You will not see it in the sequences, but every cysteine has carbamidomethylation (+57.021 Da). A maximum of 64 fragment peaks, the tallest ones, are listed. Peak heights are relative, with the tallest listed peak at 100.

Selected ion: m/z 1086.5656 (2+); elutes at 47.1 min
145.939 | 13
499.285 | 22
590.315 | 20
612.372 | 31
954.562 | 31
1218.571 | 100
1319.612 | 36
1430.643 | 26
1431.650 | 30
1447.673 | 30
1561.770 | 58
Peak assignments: 499.285 b5, 590.315 y5, 612.372 b6, 954.562 b9, 1218.571 y10, 1319.612 y11, 1430.643 y12-NH3, 1431.650 y12-NH3+i, 1447.673 y12
Best candidate: LKGEALLQTPECEIKEEGK (prob. 0.90)
Formula: C93H158N24O33S | Calculated monoisotopic mass: 2171.1144 Da | Error: +1.0 ppm | Share of listed intensity explained: 82% | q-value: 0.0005 | Protein: Titin (Ttn, A2ASS6) | Protein positions: 13930-13948 | Protein's organism: Mus musculus | Order taken from the database: L1-A5, P10-I14, K15-K19

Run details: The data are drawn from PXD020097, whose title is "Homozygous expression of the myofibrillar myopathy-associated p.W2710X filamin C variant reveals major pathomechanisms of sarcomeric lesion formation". The sample was obtained from Mus musculus. Recorded for this sample: material: soleus muscle fiber sarcoplasm, laser-microdissected; extract: tryptic digest. The protease here was trypsin. Analysis was carried out on Q Exactive.